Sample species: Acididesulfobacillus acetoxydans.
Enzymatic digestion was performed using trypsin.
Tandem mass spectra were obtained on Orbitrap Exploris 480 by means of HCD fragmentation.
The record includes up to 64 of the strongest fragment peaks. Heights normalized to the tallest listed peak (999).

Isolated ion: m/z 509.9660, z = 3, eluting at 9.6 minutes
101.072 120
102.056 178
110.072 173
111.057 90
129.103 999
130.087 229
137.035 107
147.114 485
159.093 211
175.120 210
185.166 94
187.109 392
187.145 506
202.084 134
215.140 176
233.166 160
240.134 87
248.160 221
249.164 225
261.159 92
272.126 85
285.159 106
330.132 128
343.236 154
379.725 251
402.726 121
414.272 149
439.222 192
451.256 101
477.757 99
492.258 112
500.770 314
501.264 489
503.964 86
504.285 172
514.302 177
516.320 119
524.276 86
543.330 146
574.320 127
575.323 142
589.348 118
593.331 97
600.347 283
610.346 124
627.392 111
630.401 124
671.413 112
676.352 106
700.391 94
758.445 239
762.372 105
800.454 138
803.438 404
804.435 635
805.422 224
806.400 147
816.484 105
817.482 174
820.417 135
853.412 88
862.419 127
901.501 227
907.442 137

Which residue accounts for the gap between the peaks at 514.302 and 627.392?
The two peaks differ by 113.090; this matches leucine or isoleucine (L/I), residue mass 113.084.

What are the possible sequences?
KTNGLLTEEKAPVK, firm

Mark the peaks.
102.056: immonium E
129.103: y1-18
130.087: y1-17
147.114: y1
343.236: y3
414.272: y4
451.256: y8(2+)
503.964: precursor-18(3+)
504.285: precursor-17(3+)
514.302: b5
593.331: b11(2+)
627.392: b6
671.413: y6
700.391: y13(2+)
800.454: y7
901.501: y8

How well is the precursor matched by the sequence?
The m/z calculates to 509.9629, so the error is +6.1 ppm.

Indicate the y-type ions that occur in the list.
y1, y3, y4, y6, y7, y8 and y13.

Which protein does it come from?
ATP synthase gamma chain (atpG, A0A8S0XUT9), residues 98 to 111.